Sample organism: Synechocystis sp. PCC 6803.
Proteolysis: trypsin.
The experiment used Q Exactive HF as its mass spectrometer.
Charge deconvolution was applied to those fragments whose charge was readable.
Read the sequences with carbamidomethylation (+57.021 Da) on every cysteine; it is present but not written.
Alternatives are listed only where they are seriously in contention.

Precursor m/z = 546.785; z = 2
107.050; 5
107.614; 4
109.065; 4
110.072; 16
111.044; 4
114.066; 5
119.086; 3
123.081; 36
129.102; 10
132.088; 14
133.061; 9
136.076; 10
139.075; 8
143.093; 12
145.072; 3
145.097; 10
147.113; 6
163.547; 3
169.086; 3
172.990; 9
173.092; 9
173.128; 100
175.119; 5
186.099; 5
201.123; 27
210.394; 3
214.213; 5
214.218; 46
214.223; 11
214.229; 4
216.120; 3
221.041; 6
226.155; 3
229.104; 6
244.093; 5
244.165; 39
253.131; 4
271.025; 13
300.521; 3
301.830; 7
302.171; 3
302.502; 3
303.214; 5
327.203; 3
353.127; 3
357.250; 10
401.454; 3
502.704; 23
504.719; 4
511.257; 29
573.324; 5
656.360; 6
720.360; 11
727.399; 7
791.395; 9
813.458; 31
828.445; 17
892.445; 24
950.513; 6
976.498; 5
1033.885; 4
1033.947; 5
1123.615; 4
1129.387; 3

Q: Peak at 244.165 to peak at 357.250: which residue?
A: Subtraction gives 113.085, which matches the residue mass of leucine or isoleucine (L/I) (113.084).

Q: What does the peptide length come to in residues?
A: 10 residues.

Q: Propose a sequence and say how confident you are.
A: {"SLTAM[Oxidation]TDLPK": "almost certain"}

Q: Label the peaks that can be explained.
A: a2 = 173.128, y2 = 244.165, b2 = 201.123, y8 = 892.445, y8-CH4SO = 828.445, y6 = 720.360, y1-H2O = 129.102, y3 = 357.250, y7 = 791.395, y7-CH4SO = 727.399, y6-CH4SO = 656.360, y1 = 147.113, y5 = 573.324, b3 = 302.171, y2-H2O = 226.155

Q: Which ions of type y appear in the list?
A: y1, y2, y3, y5, y6, y7 and y8.

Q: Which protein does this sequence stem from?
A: Probable dual-specificity RNA methyltransferase RlmN (rlmN, Q55880), residues 44 to 53.

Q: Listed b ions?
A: b2 and b3.